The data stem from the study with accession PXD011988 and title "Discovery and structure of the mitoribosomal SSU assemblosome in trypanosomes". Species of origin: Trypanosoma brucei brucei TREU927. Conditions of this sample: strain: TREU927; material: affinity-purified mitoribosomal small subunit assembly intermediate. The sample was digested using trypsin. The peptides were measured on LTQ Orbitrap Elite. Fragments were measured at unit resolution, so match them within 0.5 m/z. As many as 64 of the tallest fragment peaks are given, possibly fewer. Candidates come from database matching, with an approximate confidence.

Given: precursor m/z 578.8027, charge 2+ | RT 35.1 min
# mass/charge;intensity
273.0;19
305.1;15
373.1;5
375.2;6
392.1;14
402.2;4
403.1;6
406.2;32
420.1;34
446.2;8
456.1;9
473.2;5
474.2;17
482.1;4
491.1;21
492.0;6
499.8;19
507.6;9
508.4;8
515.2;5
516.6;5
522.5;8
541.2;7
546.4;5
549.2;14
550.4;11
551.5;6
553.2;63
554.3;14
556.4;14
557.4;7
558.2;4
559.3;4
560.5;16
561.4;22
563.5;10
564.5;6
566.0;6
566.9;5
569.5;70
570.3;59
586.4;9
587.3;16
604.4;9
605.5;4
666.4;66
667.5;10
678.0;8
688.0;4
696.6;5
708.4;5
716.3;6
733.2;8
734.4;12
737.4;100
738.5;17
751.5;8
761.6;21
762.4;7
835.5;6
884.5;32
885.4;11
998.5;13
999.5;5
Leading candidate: TGNFALFTSAK
P(correct): 0.99
Alternative assignments: none close
PTMs: none; Theoretical neutral mass: 1155.5924 Da; Share of listed intensity explained: 65%; Backbone bonds with an ion: 7 of 10; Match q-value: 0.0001; From protein: GTP-binding protein, putative (Tb09.211.0810, Q38E75); Organism: Trypanosoma brucei; Neutral mass: 1155.591 Da; Residues whose order the peaks leave open: T1-G2, S9-K11
Assignments: 273.0 = b3, 305.1 = y3, 392.1 = a4, 402.2 = b4-H2O, 403.1 = b4-NH3, 406.2 = y4, 420.1 = b4, 473.2 = b5-H2O, 474.2 = b5-NH3, 491.1 = b5 or y9-H2O^2, 499.8 = y9^2, 553.2 = y5, 554.3 = y5 13C, 569.5 = parent-H2O^2, 587.3 = b6-NH3, 604.4 = b6, 605.5 = b6 13C, 666.4 = y6, 667.5 = y6 13C, 734.4 = b7-NH3, 737.4 = y7, 738.5 = y7 13C, 751.5 = b7, 835.5 = b8-NH3, 884.5 = y8, 885.4 = y8 13C, 998.5 = y9, 999.5 = y9 13C